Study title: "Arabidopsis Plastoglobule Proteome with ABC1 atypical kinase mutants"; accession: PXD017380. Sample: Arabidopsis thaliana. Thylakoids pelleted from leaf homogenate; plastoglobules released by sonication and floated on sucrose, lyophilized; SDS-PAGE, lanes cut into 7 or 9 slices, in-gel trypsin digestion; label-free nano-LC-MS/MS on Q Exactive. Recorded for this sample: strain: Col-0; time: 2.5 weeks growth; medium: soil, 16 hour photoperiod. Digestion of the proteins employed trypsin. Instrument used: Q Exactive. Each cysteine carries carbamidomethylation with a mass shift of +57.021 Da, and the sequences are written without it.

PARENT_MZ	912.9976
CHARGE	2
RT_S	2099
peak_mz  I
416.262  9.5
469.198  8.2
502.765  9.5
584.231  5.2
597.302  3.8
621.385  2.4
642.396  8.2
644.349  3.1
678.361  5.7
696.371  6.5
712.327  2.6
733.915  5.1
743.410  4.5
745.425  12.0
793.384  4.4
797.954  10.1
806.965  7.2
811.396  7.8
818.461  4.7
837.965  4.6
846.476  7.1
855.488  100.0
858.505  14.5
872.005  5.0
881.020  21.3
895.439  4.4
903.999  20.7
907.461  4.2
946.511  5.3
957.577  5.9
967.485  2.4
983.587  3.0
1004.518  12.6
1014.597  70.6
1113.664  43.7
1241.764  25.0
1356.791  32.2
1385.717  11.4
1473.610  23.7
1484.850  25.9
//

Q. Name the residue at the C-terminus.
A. R = arginine.

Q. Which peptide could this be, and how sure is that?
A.
#1 DPQQDKVGVITIDQLR - 99%

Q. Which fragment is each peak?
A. 416.262 y3; 469.198 b4; 584.231 b5; 597.302 int. PQQDK; 621.385 y11²⁺; 696.371 b13-H2O²⁺; 712.327 b6; 733.915 y13-H2O²⁺; 745.425 y6; 793.384 b7-H2O; 797.954 y14-H2O²⁺; 806.965 y14²⁺; 811.396 b7; 846.476 y15-H2O²⁺; 855.488 y15²⁺; 858.505 y7; 903.999 prec-H2O²⁺; 957.577 y8; 967.485 b9; 1014.597 y9; 1113.664 y10; 1241.764 y11; 1356.791 y12; 1484.850 y13

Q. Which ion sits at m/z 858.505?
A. The peak at m/z 858.505 is y7: the last 7 residues (ITIDQLR), charge 1+.

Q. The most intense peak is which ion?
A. m/z 855.488 = y15²⁺; the last 15 residues (PQQDKVGVITIDQLR), charge 2+.

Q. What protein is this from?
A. Large ribosomal subunit protein uL11c (RPL11, Q9MAP3), residues 160 to 175 (other genes whose proteins hold it: 1).